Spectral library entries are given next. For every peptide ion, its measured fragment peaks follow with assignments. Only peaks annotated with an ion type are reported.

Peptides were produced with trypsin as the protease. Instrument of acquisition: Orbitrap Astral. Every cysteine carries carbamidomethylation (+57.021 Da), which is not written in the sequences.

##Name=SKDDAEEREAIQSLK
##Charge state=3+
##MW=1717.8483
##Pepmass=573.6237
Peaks
  752.366	100 y13++
  129.102	88 y1-H2O
  147.113	14 y1
  637.340	13 y11++
  544.610	13 y14+++
  694.853	12 y12++
  567.951	9 precursor-NH3+++
  537.300	9 y9++
  622.790	9 b11++
  130.086	8 y1-NH3
  260.196	7 y2
  347.228	7 y3
  730.336	7 b13++
  331.161	6 b3
  216.134	6 b2
Est. probability: 0.99

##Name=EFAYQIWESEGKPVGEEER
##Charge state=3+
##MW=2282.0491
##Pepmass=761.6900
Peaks
  815.389	100 y7
  249.123	89 a2
  136.076	88 immonium Y
  766.353	57 y13++
  175.119	50 y1
  292.128	40 internal YQ
  673.315	39 y12++
  822.897	37 y14++
  1003.975	32 y17++
  348.155	27 b3
  886.924	26 y15++
  1000.505	26 y9
Est. probability: 0.99

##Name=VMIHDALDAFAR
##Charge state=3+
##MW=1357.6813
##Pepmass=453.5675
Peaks
  579.287	100 y5
  393.224	51 y3
  464.261	49 y4
  203.121	42 a2
  508.250	41 y9++
  878.438	36 y8
  667.322	35 b6
  120.081	32 immonium F
  246.155	31 y2
  110.071	30 immonium H
  175.118	23 y1
  692.372	20 y6
  229.129	19 y2-NH3
Est. probability: 0.99

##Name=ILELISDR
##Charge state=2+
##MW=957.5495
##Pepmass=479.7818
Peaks
  732.388	100 y6
  199.180	71 a2
  603.345	29 y5
  227.175	29 b2
  845.472	23 y7
  490.262	20 y4
  356.217	18 b3
  175.119	16 y1
  377.178	15 y3
Est. probability: 0.99